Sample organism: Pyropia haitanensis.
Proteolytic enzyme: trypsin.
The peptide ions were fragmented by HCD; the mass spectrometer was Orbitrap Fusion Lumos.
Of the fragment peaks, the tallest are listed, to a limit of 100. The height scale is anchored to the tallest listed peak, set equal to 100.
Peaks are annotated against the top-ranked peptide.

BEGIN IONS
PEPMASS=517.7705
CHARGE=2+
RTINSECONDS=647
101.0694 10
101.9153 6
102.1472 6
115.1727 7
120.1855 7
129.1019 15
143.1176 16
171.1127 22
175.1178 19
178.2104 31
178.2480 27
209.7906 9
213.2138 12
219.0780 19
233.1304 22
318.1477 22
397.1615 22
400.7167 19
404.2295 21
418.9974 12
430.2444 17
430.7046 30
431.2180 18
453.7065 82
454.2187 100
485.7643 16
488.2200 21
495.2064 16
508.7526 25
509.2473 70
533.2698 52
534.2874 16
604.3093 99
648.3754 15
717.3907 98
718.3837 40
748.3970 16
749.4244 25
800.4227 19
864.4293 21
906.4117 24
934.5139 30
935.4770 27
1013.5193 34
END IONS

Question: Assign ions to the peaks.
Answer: 143.1176 a2, 171.1127 b2, 175.1178 y1, 318.1477 b3, 404.2295 y4, 509.2473 precursor-NH3^2, 533.2698 y5, 604.3093 y6, 717.3907 y7, 864.4293 y8, 935.4770 y9

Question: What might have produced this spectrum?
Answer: VAM(+15.99)LAESAAR
Assignment confidence: near certain, 99%

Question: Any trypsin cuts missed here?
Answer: Zero missed sites.

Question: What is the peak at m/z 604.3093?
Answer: Identity of m/z 604.3093: y6 - the last 6 residues (AESAAR), charge 1+.

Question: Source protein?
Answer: Uncharacterized protein (I4F81_004533, A0ACC3BWP6, Pyropia yezoensis), residues 389 to 398.

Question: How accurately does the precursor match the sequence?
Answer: Since the calculated m/z is 517.7686, the error works out to +3.7 ppm.